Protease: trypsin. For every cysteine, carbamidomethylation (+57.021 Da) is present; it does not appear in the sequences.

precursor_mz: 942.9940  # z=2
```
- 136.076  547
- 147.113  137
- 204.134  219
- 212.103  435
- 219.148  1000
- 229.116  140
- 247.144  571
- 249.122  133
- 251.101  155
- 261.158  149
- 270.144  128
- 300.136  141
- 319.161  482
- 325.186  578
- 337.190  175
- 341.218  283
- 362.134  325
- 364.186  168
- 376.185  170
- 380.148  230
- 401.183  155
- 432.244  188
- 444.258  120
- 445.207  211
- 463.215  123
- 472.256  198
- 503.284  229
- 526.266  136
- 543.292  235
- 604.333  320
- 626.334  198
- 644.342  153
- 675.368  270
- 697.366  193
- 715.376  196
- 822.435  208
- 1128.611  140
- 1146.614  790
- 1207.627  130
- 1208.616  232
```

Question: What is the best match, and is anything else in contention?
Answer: FVESYLPNLFATALN(+0.98)GK 99%

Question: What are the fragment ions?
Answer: imm(Y) = 136.076; y(1) = 147.113; y(2) = 204.134; int(PN) = 212.103; a(2) = 219.148; int(VE) = 229.116; b(2) = 247.144; int(SY) = 251.101; int(LF) = 261.158; y(3) = 319.161; int(LPN) = 325.186; int(ESY-H2O) = 362.134; int(SYL) = 364.186; b(3) = 376.185; int(ESY) = 380.148; y(4) = 432.244; b(4)-H2O = 445.207; b(4) = 463.215; int(PNLF) = 472.256; y(5) = 503.284; int(PNLFA) = 543.292; y(6) = 604.333; int(PNLFAT) = 644.342; y(7) = 675.368; y(8) = 822.435; y(11)-H2O = 1128.611; y(11) = 1146.614

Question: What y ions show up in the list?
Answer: y1, y2, y3, y4, y5, y6, y7, y8 and y11.

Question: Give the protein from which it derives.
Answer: Large ribosomal subunit protein P1 (G4VJS1), residues 38 to 54.

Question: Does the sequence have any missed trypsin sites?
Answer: No missed sites.

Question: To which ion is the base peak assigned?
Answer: m/z 219.148 is assigned as a(2), that is, the first 2 residues (FV), charge 1+, minus CO.